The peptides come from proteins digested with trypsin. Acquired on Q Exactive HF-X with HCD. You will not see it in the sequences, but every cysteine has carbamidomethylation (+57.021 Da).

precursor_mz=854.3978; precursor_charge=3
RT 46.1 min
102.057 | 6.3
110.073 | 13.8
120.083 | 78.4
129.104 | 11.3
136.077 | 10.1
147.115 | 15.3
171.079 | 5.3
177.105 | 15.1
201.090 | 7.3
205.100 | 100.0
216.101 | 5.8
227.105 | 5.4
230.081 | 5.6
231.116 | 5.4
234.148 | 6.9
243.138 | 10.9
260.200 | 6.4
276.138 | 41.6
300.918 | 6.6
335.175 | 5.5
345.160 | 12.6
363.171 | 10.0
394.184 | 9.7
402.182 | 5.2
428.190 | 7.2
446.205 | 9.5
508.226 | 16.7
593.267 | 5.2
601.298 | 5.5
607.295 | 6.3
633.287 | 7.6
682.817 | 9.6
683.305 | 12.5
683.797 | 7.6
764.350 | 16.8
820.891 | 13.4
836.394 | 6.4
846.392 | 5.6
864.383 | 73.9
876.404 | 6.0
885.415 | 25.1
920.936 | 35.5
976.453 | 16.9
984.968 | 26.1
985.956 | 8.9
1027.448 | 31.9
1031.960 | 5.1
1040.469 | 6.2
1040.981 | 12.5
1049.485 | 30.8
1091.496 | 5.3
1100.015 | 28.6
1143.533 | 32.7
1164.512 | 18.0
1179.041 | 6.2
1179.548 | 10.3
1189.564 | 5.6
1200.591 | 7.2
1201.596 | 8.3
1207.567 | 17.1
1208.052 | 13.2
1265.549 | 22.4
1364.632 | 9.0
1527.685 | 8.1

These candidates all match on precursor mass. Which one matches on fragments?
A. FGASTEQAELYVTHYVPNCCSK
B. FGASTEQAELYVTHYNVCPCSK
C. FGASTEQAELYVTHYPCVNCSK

C: FGASTEQAELYVTHYPCVNCSK.

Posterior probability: 99%
Assigned peaks: {"y1": 147.115, "y2": 234.148, "y3": 394.184, "y4": 508.226, "y5": 607.295, "y7": 864.383, "y8": 1027.448, "y9": 1164.512, "y10": 1265.549, "y10++": 633.287, "y11": 1364.632, "y11++": 682.817, "y12": 1527.685, "y12++": 764.350, "y13++": 820.891, "y14++": 885.415, "y15++": 920.936, "y16++": 984.968, "y17++": 1049.485, "y18++": 1100.015, "y19++": 1143.533, "y20++": 1179.041, "y21++": 1207.567, "b2": 205.100, "b3": 276.138, "b4": 363.171, "b6": 593.267, "b21++": 1208.052, "y1-H2O": 129.104, "y14-H2O++": 876.404, "y16-NH3++": 976.453, "y17-NH3++": 1040.981, "y18-NH3++": 1091.496, "b4-H2O": 345.160, "b5-H2O": 446.205, "b11-H2O": 1179.548, "a2": 177.105, "a4": 335.175, "int. AE": 201.090, "int. GAS": 216.101, "int. EL": 243.138, "int. THY": 402.182, "immonium E": 102.057, "immonium H": 110.073, "immonium F": 120.083, "immonium Y": 136.077}